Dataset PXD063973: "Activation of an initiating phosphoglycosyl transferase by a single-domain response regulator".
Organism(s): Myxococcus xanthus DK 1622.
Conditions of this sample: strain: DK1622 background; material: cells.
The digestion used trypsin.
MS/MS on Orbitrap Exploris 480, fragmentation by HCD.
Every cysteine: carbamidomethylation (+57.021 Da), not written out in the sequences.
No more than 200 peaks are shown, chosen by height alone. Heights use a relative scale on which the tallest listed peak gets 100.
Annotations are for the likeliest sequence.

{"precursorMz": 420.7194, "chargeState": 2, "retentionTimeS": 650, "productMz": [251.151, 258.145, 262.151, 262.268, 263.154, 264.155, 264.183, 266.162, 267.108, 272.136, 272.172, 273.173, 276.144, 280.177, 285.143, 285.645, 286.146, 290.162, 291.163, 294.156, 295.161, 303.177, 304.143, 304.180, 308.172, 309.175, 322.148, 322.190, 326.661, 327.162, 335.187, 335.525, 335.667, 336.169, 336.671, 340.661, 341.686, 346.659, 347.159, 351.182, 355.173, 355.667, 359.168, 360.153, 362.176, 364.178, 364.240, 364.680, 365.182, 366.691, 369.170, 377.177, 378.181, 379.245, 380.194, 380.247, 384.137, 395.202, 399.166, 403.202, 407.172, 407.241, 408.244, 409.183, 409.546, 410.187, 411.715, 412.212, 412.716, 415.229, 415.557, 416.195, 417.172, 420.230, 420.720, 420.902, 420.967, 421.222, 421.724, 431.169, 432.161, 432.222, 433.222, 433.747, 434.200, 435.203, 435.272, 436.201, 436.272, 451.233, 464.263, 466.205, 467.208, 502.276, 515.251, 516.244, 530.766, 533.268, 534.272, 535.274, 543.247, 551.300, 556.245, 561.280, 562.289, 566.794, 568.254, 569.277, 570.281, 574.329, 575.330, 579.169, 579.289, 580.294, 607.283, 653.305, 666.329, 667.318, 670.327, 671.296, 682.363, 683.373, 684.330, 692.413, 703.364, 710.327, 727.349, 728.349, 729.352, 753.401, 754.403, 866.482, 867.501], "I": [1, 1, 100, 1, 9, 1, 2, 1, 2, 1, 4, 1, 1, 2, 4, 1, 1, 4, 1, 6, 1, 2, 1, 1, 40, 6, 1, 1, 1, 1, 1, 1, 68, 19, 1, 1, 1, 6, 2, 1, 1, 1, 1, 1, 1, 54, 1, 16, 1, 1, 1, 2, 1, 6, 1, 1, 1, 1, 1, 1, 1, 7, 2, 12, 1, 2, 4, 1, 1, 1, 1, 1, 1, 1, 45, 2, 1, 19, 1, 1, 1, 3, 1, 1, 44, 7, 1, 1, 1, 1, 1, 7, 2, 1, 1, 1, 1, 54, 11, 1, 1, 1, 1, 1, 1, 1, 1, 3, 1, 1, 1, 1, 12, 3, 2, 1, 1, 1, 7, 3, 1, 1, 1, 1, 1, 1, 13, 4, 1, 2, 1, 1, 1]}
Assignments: 262.151 -> y2 +SR; 377.177 -> y3 +D; 434.200 -> y4 +G; 533.268 -> y5 +V; 670.327 -> y6 +H; 335.667 -> y6^2; 727.349 -> y7 +G; 364.178 -> y7^2; 308.172 -> b3 +IGH; 407.241 -> b4 +V; 464.263 -> b5 +G; 579.289 -> b6 +D; 359.168 -> y3-H2O; 360.153 -> y3-NH3; 417.172 -> y4-NH3; 516.244 -> y5-NH3; 653.305 -> y6-NH3; 326.661 -> y6-H2O^2; 710.327 -> y7-NH3; 355.173 -> y7-H2O^2; 355.667 -> y7-NH3^2; 290.162 -> b3-H2O; 561.280 -> b6-H2O; 280.177 -> a3; 379.245 -> a4; 411.715 -> prec-H2O^2; 420.720 -> prec^2; 294.156 -> internal-GHV; 409.183 -> internal-HVGD; 263.154 -> y2 13C; 264.155 -> y2 13C2; 291.163 -> b3-H2O 13C; 295.161 -> internal-GHV 13C; 309.175 -> b3 13C; 327.162 -> y6-H2O^2 13C; 336.169 -> y6^2 13C; 336.671 -> y6^2 13C2; 364.680 -> y7^2 13C; 365.182 -> y7^2 13C2; 378.181 -> y3 13C; 380.247 -> a4 13C; 408.244 -> b4 13C; 410.187 -> internal-HVGD 13C; 421.222 -> prec^2 13C; 421.724 -> prec^2 13C2; 435.203 -> y4 13C; 534.272 -> y5 13C; 535.274 -> y5 13C2; 562.289 -> b6-H2O 13C; 580.294 -> b6 13C; 728.349 -> y7 13C; 729.352 -> y7 13C2
Best candidate: IGHVGDSR
Confidence: 99%
Runners-up: none
Modifications: none; Calculated mass: 839.4250 Da; Precursor error: -0.9 ppm; Backbone bonds with an ion: 6 of 7; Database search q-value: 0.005; Observed mass: 839.424 Da; Specificity: one end was not made by the enzyme; Stretches of unproven order: S7-R8